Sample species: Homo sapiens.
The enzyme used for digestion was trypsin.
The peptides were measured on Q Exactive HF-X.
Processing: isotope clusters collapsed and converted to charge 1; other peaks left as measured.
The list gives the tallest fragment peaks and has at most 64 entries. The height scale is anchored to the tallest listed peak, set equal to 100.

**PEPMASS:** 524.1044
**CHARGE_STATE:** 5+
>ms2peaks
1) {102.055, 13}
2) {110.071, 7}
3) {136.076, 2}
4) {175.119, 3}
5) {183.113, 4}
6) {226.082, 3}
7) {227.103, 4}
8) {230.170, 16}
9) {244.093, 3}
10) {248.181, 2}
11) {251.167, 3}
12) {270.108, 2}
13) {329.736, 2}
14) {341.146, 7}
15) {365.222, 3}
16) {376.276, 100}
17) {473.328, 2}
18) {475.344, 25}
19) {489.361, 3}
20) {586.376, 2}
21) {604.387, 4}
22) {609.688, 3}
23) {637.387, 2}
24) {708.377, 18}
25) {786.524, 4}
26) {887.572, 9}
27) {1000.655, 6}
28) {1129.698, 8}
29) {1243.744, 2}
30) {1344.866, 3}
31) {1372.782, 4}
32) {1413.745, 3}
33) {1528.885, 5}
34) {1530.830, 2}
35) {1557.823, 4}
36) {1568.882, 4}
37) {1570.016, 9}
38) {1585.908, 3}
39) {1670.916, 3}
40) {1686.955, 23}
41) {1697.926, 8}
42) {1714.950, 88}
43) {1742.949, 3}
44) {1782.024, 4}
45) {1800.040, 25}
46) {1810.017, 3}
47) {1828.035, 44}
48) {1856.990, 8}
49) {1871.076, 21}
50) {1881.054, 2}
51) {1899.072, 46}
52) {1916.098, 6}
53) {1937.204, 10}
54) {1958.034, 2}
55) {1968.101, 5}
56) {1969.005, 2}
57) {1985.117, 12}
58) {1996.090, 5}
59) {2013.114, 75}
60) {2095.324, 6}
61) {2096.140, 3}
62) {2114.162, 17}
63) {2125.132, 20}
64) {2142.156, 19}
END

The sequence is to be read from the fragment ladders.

Given a precursor m/z of 524.1044 and a charge of 5+, the neutral mass equals 2615.486 Da.

y series from the C-terminal end, starting value H2O + H+ (19.018):
y1 376.276: +357.258 = K(+229.16)
y2 475.344: +99.068 = V
y3 604.387: +129.043 = E
Last y -> MH+ (whole peptide): 2012.11 = a stretch that the mass alone does not identify

b series read N-terminus first; origin at a proton (1.007):
b? 786.524: +785.517 = a stretch that the mass alone does not identify
b? 887.572: +101.048 = T
b? 1000.655: +113.083 = L/I
b? 1129.698: +129.043 = E
b? 1243.744: +114.046 = N
b? 1372.782: +129.038 = E
b? 1528.885: +156.103 = R
b? 1585.908: +57.023 = G
b? 1714.950: +129.042 = E
b? 1828.035: +113.085 = L/I
b? 1899.072: +71.037 = A
b? 2013.114: +114.042 = N
b? 2142.156: +129.042 = E
Whole peptide (MH+, less water) minus the last b ion: 456.33 = a gap, perhaps K(+229.16) + V

Combined: [gap 785.517]TLENERGELANEVK(tmt). These steps give only the mass of each gap. L = Leu or Ile.

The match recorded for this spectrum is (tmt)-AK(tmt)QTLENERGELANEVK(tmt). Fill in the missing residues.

785.517 = (tmt)-AK(tmt)Q (calculated 785.517)
Total: 2615.485 Da calculated, 2615.486 Da from the precursor.

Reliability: 0.99
Peak labels: 376.276 y1; 475.344 y2; 604.387 y3; 329.736 b2++; 786.524 b3; 887.572 b4; 1000.655 b5; 1129.698 b6; 1243.744 b7; 1372.782 b8; 1528.885 b9; 1585.908 b10; 1714.950 b11; 1828.035 b12; 1899.072 b13; 2013.114 b14; 2142.156 b15; 586.376 y3-H2O; 1568.882 b10-NH3; 1697.926 b11-NH3; 1810.017 b12-H2O; 1881.054 b13-H2O; 1996.090 b14-NH3; 2125.132 b15-NH3; 1686.955 a11; 1800.040 a12; 1871.076 a13; 1985.117 a14; 2114.162 a15; 226.082 int(EN-H2O); 244.093 int(EN); 102.055 E immonium; 230.170 intact tag